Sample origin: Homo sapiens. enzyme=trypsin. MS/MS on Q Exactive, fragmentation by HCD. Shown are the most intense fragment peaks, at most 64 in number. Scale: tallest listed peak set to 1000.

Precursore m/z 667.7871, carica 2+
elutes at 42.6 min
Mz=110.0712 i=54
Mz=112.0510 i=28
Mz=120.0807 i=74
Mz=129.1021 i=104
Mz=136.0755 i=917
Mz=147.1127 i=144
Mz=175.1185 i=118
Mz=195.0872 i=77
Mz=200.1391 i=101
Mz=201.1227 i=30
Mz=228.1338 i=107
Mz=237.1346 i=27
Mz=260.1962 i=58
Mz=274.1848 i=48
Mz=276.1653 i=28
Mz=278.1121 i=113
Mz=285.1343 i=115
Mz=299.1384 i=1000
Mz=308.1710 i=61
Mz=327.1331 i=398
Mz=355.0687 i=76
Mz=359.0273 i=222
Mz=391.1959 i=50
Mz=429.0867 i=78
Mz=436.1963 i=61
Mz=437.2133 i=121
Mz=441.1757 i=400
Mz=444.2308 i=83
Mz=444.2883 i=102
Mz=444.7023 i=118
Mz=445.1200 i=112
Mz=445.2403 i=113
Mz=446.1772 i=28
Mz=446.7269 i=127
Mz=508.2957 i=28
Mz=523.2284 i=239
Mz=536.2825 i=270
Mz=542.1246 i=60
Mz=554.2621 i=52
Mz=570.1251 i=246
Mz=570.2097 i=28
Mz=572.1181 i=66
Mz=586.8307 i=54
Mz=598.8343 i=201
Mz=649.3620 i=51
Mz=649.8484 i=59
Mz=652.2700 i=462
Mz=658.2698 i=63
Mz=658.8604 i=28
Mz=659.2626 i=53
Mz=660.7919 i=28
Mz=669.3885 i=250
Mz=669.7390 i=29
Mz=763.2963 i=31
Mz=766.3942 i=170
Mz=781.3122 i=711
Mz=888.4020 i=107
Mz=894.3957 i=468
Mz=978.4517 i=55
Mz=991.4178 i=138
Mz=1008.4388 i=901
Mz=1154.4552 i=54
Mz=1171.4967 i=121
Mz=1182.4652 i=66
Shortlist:
1) YYNLEESC(+57.02)TR: 99%
Mods: carbamidomethylation on C8
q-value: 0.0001
Source protein: Complement C3 (C3, P01024)
Taxon: Homo sapiens
Specificity: one end was not made by the enzyme
Residues whose order the peaks leave open: none
Fragment assignments:
299.14	a2
136.08	imm(Y)
1008.44	y8
781.31	y6
894.40	y7
652.27	y5
441.18	b3
327.13	b2
523.23	y4
991.42	y8-NH3
1171.50	y9
175.12	y1
278.11	internal YN
228.13	internal NL
200.14	internal NL-CO
436.20	y3
554.26	b4
391.20	internal YNL
763.30	y6-H2O
276.17	y2